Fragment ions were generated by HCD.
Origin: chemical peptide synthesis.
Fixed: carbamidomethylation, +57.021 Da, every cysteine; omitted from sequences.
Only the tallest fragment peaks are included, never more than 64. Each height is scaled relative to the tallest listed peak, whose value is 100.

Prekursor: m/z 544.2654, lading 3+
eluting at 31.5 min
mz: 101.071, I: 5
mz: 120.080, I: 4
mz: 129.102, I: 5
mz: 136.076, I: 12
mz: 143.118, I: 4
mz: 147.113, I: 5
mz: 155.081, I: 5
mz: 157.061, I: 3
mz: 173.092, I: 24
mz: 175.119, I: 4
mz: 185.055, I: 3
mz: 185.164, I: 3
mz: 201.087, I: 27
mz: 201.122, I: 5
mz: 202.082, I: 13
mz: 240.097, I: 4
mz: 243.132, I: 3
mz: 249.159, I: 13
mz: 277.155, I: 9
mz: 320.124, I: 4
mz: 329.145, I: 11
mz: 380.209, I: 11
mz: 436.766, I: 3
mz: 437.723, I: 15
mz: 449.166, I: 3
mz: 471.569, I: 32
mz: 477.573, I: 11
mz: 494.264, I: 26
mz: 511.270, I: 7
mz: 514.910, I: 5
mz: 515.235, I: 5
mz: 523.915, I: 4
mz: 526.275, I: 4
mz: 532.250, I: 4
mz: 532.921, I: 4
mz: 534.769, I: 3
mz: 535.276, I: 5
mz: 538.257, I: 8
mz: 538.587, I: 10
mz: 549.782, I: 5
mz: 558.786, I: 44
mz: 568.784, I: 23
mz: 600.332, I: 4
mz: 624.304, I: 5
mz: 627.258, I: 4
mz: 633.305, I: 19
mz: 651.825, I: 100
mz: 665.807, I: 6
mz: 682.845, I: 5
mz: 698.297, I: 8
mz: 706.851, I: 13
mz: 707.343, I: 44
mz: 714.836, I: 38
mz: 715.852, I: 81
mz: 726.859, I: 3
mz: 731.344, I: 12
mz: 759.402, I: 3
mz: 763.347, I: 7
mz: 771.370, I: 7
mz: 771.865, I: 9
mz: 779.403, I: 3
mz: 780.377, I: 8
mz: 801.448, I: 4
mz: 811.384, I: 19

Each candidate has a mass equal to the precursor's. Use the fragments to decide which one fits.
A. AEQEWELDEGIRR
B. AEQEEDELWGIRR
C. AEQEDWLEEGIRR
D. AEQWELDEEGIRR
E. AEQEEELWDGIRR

(D)
Tally of matched b and y ions: 7 for A, 6 for B, 8 for C, 10 for D and 6 for E.

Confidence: near certain
Annotated peaks: 651.825 y(10)(2+); 715.852 y(11)(2+); 558.786 y(9)(2+); 707.343 y(11)-NH3(2+); 201.087 b(2); 494.264 y(8)(2+); 173.092 a(2); 437.723 y(7)(2+); 706.851 y(11)-H2O(2+); 477.573 y(11)(3+); 329.145 b(3); 380.209 y(6)(2+); 538.587 parent-NH3(3+); 771.865 y(12)-NH3(2+); 538.257 parent-H2O(3+); 780.377 y(12)(2+); 771.370 y(12)-H2O(2+); 549.782 y(9)-H2O(2+); 101.071 imm Q; 175.119 y(1); 243.132 internal EL